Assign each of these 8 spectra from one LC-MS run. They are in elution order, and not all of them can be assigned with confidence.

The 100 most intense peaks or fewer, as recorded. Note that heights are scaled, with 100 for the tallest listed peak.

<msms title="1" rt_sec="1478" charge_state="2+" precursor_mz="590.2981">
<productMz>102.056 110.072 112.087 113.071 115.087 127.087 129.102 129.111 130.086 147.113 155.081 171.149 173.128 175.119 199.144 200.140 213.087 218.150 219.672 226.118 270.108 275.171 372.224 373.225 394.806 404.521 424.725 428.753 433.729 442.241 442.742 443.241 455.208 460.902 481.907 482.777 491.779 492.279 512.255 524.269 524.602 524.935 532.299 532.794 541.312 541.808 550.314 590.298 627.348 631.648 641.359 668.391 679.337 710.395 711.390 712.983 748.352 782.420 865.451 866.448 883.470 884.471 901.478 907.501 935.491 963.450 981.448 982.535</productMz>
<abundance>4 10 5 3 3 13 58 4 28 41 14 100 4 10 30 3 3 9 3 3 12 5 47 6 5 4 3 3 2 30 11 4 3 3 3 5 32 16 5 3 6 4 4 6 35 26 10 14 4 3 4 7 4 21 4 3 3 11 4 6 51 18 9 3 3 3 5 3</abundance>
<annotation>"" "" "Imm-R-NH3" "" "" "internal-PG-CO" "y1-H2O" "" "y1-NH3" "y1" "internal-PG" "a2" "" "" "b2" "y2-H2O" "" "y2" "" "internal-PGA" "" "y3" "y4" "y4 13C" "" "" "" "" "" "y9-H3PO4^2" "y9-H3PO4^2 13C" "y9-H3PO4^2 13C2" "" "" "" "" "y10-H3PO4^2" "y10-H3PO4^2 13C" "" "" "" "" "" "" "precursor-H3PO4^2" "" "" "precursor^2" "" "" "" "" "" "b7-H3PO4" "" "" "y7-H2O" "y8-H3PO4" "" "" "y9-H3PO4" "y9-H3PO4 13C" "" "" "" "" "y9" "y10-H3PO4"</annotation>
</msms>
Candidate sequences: {"VVTNARS[+79.9663]PGAK": "99%"}
PTMs: phosphorylation on S7; Intensity explained: 75%; Precursor neutral mass: 1178.582 Da; Residues the ladder does not order: T3-S7

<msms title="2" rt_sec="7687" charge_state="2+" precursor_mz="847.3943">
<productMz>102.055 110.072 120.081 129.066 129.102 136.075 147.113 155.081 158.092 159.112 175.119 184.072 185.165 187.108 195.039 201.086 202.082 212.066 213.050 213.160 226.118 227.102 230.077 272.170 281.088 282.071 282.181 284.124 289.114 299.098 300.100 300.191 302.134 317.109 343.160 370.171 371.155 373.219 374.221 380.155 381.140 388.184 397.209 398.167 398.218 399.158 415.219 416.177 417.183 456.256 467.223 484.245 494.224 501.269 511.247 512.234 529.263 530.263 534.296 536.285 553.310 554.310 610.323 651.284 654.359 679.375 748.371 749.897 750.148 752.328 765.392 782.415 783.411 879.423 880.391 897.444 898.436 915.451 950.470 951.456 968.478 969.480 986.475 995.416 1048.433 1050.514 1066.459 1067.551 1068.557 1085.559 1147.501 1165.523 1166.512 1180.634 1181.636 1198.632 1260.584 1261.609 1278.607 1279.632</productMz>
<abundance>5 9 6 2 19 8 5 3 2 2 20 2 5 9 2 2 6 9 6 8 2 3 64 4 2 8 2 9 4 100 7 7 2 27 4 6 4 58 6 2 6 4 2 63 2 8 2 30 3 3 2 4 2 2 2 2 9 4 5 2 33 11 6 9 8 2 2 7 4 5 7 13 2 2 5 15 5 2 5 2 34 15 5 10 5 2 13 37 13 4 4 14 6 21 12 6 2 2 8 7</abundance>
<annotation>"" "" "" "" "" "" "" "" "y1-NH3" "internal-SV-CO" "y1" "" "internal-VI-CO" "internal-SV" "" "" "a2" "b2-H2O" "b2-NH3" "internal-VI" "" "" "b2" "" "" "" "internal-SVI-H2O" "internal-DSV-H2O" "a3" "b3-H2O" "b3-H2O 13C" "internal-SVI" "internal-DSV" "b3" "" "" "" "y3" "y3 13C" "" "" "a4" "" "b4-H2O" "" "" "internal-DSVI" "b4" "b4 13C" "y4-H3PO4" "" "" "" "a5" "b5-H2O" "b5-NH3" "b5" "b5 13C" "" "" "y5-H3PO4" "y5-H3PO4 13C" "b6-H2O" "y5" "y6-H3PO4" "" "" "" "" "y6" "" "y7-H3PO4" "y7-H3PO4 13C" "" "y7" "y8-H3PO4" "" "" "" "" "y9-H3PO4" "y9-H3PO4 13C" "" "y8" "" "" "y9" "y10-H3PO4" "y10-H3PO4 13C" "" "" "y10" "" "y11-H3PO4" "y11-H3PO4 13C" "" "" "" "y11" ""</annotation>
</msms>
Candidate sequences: {"NDSVIVADQTPT[+79.9663]PTR": "98%"}
PTMs: phosphorylation on T12; Intensity explained: 78%; Precursor neutral mass: 1692.774 Da; Residues the ladder does not order: N1-D2, P11-T12, P13-T14

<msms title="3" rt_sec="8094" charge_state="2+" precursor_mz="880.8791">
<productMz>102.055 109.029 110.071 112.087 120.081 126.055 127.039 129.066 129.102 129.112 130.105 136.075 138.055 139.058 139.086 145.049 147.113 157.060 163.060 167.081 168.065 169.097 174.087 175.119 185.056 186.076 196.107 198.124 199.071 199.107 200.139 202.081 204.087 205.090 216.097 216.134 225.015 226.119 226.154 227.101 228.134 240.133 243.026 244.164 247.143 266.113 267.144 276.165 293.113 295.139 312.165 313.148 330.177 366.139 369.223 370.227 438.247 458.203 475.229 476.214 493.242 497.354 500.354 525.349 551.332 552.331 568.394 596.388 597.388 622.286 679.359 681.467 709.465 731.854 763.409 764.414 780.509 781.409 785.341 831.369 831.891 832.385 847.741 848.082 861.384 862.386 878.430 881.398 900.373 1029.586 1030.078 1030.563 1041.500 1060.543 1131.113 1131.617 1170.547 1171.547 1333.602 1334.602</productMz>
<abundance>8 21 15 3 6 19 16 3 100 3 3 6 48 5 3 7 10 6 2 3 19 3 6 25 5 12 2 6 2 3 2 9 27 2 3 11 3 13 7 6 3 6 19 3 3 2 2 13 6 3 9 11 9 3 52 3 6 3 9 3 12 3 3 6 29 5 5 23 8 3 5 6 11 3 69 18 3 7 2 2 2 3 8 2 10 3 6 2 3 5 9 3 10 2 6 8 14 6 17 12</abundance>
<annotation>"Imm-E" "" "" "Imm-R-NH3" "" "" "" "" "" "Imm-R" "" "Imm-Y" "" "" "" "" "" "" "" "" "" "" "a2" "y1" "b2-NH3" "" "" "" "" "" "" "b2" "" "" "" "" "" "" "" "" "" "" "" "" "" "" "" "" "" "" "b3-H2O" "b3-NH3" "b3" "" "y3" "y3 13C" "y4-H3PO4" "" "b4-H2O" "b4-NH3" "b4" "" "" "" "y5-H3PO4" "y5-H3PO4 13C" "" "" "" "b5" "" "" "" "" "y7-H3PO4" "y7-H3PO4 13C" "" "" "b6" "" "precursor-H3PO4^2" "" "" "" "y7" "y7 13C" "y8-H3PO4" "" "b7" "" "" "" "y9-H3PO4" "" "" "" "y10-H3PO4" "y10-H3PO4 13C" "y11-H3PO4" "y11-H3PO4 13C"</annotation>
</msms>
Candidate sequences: {"NSKYEYDPDIS[+79.9663]PPR": "99%"}
PTMs: phosphorylation on S11; Intensity explained: 40%; Precursor neutral mass: 1759.744 Da; Residues the ladder does not order: N1-S2, P8-S11

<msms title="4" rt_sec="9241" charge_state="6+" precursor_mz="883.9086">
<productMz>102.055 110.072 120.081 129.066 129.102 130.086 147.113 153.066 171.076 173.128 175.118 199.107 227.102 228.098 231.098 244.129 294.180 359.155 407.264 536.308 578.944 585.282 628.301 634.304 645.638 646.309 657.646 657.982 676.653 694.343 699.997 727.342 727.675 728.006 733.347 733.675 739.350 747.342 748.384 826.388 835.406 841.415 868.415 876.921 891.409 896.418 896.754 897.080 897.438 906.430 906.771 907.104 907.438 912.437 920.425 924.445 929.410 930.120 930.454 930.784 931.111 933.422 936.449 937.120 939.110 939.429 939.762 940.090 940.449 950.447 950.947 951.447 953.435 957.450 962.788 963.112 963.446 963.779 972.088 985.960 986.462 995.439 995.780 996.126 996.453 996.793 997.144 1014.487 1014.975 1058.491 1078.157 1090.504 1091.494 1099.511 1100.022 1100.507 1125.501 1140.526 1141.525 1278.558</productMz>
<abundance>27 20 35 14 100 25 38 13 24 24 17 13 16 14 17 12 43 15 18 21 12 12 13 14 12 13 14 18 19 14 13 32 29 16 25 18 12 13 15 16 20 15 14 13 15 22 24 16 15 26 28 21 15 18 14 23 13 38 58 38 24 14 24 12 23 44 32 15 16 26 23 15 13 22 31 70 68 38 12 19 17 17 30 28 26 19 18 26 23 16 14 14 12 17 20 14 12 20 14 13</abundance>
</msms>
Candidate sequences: not identified
Precursor neutral mass: 5297.408 Da

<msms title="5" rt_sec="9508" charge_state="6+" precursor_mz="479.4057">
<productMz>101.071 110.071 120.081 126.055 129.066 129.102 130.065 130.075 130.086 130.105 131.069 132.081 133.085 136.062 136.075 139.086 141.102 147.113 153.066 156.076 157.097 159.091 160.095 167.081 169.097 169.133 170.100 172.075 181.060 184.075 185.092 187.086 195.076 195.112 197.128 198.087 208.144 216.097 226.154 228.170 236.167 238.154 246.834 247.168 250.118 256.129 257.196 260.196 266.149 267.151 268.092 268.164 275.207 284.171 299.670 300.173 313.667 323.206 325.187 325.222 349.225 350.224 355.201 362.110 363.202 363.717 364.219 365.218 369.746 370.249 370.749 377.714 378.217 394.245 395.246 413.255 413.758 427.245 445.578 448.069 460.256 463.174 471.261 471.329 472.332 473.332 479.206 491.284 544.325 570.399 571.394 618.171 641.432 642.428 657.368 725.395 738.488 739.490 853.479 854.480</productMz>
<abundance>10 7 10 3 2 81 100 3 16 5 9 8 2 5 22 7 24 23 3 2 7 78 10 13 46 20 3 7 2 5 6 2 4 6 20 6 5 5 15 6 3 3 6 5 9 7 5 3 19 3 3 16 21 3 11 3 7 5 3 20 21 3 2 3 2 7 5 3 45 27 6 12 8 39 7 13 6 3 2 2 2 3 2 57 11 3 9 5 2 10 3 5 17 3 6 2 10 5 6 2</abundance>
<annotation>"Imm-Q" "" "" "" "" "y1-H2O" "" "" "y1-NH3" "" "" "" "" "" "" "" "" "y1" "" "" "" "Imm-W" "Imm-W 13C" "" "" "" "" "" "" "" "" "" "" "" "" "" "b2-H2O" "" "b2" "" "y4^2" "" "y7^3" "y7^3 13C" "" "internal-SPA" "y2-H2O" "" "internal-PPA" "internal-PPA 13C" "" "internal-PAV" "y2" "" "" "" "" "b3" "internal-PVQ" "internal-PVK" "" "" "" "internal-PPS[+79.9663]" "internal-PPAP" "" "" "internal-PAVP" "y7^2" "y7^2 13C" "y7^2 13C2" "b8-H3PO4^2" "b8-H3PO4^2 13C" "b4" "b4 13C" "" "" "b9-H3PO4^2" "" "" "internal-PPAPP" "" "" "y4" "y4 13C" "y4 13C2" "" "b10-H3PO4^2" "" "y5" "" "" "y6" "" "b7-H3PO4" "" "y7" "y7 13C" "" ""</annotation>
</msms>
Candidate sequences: {"KPPAPPS[+79.9663]PVQSQSPS[+79.9663]TNWSPAVPVKK": "30%", "KPPAPPS[+79.9663]PVQSQSPST[+79.9663]NWSPAVPVKK": "20%", "KPPAPPS[+79.9663]PVQSQS[+79.9663]PSTNWSPAVPVKK": "20%", "KPPAPPS[+79.9663]PVQSQSPSTNWS[+79.9663]PAVPVKK": "20%"}
Same sequence; the site is what is uncertain.
Precursor neutral mass: 2870.391 Da

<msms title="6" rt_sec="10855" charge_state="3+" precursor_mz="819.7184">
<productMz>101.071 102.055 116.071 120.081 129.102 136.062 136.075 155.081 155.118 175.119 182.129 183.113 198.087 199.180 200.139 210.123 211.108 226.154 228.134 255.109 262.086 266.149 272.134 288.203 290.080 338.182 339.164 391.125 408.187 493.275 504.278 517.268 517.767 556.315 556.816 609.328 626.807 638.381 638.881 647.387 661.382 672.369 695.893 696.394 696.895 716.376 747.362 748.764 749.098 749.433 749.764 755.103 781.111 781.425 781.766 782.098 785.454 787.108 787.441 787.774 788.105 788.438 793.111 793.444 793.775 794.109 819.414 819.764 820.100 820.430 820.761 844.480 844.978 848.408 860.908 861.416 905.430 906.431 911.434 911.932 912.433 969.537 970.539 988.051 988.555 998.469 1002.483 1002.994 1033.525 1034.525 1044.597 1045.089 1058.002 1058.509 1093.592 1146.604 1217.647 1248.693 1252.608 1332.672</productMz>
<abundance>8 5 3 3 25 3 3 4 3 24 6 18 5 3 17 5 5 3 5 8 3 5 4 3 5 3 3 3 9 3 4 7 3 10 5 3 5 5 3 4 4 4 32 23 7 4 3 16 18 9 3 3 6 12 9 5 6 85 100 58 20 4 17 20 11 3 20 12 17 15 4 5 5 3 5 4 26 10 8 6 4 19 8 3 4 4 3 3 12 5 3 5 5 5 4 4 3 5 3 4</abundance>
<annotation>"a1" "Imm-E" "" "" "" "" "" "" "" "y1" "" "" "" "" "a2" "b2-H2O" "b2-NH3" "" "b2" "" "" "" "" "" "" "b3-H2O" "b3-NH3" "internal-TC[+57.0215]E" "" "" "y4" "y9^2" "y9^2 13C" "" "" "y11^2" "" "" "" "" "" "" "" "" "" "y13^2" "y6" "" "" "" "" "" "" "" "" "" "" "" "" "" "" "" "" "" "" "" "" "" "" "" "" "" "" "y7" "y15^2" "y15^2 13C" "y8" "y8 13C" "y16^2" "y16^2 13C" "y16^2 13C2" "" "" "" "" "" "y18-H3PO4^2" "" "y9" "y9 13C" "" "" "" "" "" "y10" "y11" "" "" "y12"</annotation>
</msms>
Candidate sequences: {"QVQS[+79.9663]LTC[+57.0215]EVDALKGTNESLER": "98%"}
PTMs: phosphorylation on S4 and carbamidomethylation on C7; Intensity explained: 21%; Precursor neutral mass: 2456.133 Da; Residues the ladder does not order: Q1-V2, Q3-L5, C7-E8, N16-E17, S18-E20

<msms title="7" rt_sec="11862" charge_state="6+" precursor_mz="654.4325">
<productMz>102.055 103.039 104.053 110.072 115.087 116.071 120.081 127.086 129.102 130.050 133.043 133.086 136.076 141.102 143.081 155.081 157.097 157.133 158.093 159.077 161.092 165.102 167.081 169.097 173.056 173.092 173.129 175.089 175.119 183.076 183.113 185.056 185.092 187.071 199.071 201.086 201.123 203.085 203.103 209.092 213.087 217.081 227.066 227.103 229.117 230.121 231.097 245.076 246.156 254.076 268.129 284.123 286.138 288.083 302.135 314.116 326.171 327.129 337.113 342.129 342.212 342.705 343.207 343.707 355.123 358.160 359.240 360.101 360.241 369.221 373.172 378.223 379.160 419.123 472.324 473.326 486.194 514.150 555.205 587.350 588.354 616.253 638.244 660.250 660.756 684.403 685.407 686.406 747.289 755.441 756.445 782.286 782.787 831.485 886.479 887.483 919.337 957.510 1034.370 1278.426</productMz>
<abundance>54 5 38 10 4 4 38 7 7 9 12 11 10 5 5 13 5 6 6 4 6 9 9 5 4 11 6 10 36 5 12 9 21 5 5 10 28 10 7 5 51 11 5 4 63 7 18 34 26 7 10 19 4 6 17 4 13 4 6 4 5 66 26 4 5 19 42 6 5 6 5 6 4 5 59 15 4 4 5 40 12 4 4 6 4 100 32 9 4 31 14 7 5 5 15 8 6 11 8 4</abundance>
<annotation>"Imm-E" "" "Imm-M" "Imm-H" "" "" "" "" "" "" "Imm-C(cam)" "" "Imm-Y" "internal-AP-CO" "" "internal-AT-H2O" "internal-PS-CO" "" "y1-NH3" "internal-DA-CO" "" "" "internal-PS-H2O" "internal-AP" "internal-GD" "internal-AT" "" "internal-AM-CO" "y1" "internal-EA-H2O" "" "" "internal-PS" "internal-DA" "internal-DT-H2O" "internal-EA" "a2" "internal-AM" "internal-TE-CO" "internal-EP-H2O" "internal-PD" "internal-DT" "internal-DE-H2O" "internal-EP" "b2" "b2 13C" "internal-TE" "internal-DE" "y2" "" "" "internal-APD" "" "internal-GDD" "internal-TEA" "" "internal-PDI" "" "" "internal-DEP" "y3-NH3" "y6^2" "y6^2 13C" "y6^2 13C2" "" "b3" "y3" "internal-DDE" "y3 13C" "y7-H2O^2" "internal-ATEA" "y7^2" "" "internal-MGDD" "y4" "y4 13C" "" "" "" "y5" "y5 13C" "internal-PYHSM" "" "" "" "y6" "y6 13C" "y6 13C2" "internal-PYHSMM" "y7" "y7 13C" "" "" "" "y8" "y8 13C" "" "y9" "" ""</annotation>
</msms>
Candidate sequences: {"IDEPST[+79.9663]PYHSMMGDDEDAC[+57.0215]SDTEATEAMAPDILAR": "40%", "IDEPSTPYHS[+79.9663]MMGDDEDAC[+57.0215]SDTEATEAMAPDILAR": "25%", "IDEPS[+79.9663]TPYHSMMGDDEDAC[+57.0215]SDTEATEAMAPDILAR": "20%"}
Same sequence; the site is what is uncertain.
Precursor neutral mass: 3920.551 Da

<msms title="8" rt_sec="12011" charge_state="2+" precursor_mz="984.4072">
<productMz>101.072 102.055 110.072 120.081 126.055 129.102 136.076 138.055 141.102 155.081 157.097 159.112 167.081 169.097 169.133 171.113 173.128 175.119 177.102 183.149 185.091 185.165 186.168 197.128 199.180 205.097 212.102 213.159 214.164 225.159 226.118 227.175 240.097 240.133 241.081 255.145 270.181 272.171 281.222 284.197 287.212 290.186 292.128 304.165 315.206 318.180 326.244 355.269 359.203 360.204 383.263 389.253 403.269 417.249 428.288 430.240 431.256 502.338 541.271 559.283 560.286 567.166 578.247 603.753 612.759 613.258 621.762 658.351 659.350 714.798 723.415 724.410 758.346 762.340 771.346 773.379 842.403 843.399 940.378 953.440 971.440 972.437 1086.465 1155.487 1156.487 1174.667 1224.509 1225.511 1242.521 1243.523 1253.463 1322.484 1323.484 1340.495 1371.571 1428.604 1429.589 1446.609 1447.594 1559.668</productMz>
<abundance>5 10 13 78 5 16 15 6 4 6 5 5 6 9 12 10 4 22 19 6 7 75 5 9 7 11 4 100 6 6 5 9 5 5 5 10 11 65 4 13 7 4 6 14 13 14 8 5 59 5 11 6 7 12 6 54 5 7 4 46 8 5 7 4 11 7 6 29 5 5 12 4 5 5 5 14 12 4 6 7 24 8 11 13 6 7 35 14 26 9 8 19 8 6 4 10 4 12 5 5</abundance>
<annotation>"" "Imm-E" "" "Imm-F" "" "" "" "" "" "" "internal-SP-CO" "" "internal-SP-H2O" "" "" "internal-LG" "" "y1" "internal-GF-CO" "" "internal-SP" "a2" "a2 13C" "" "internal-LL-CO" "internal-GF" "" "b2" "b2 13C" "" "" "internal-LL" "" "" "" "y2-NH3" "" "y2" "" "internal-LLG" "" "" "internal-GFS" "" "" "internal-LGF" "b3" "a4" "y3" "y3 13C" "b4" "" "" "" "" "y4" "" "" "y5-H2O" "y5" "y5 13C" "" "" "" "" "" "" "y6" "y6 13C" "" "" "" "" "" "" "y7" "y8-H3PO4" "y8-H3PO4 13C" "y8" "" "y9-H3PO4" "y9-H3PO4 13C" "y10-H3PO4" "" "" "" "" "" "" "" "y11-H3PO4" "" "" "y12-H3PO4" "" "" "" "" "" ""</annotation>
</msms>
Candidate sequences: {"VLLGFSS[+79.9663]DES[+79.9663]DVEASPR": "75%", "VLLGFS[+79.9663]SDES[+79.9663]DVEASPR": "20%"}
Same sequence; the site is what is uncertain.
Precursor neutral mass: 1966.800 Da

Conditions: Origin (species): Homo sapiens. Experimental condition: health: multiple myeloma; strain: AMO-1; extract: phosphopeptide enrichment (Fe3+-IMAC). Protease used: trypsin. Acquisition details: instrument Q Exactive Plus, fragmentation HCD.